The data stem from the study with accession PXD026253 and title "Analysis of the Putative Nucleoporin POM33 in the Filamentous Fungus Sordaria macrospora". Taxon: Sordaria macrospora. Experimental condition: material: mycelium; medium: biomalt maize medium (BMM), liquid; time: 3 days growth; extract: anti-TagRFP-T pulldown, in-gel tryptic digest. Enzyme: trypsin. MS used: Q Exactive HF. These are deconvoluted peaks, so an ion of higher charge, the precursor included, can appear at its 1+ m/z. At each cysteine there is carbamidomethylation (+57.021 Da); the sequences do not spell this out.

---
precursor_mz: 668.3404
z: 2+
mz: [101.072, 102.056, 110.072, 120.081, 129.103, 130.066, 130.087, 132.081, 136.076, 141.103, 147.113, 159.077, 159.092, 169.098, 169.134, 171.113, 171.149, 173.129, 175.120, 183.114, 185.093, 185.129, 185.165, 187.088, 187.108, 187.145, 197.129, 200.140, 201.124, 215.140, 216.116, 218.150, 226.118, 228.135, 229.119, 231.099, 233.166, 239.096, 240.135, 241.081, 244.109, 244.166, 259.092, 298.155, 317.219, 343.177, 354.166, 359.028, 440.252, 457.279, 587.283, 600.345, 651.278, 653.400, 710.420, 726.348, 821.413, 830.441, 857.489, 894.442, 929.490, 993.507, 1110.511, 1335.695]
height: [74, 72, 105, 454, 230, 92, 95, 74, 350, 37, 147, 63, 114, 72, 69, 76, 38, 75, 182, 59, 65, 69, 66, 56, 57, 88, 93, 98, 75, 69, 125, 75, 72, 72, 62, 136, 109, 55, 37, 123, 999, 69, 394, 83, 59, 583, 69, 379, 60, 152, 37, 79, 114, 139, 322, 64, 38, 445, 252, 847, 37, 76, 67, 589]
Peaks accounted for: 129.10 [y1-H2O]; 130.09 [y1-NH3]; 136.08 [immonium Y]; 147.11 [y1]; 159.09 [immonium W]; 216.12 [a2]; 244.11 [b2]; 244.17 [y2]; 343.18 [b3]; 651.28 [int. PAYTM(ox)A]; 726.35 [y6]; 830.44 [y8-CH4SO]; 894.44 [y8]; 993.51 [y9]
Shortlist:
* GWVVPAYTM(ox)APK, 0.99
Modified residues: oxidation on M9
Elemental formula: C63H94N14O16S
Monoisotopic mass: 1334.6693 Da
Error: -2.3 ppm
Share of listed intensity explained: 42%
Source protein: Glutamate decarboxylase (SMACR_12755, A0A8S8ZNC3)
Protein positions: 426-437
Measured neutral mass: 1334.666 Da
Order not shown by the fragments: G1-W2, P5-A6, Y7-A10